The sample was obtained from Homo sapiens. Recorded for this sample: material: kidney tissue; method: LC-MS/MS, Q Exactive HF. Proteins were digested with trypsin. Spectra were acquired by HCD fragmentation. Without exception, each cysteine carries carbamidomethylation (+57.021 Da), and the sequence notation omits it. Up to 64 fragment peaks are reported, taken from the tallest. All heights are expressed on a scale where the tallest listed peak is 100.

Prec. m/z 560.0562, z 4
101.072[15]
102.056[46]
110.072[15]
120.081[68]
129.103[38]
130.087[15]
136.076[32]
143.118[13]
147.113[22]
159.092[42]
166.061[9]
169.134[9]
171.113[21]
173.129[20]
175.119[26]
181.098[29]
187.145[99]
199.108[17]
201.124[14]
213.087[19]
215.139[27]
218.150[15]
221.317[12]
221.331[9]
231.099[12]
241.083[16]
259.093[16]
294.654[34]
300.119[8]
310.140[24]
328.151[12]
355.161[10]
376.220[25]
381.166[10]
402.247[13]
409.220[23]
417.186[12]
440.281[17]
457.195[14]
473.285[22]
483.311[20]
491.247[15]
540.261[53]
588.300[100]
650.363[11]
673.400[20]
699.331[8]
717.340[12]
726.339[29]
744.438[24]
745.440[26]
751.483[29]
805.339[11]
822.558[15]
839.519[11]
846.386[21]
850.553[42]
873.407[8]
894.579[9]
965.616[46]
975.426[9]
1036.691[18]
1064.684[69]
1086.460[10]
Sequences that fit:
1) TLSLRPLLAVPTEEEPDSAAK - 99%
PTMs: none
Calculated mass: 2236.1951 Da
Precursor error: +0.3 ppm
Species: Homo sapiens
Neutral mass: 2236.196 Da
Matched peaks: y6 at 588.300 | a2 at 187.145 | b10 at 1064.684 | b9 at 965.616 | E immonium at 102.056 | y1-H2O at 129.103 | y6^2 at 294.654 | b2 at 215.139 | y4 at 376.220 | internal PTE-H2O at 310.140 | y1 at 147.113 | y8 at 846.386 | b9^2 at 483.311 | a10 at 1036.691 | y5 at 491.247 | y1-NH3 at 130.087 | y2 at 218.150 | y2-NH3 at 201.124 | internal PTEE at 457.195 | y7 at 717.340 | internal PTE at 328.151 | b8 at 894.579 | y9 at 975.426 | internal PDS at 300.119 | y7-H2O at 699.331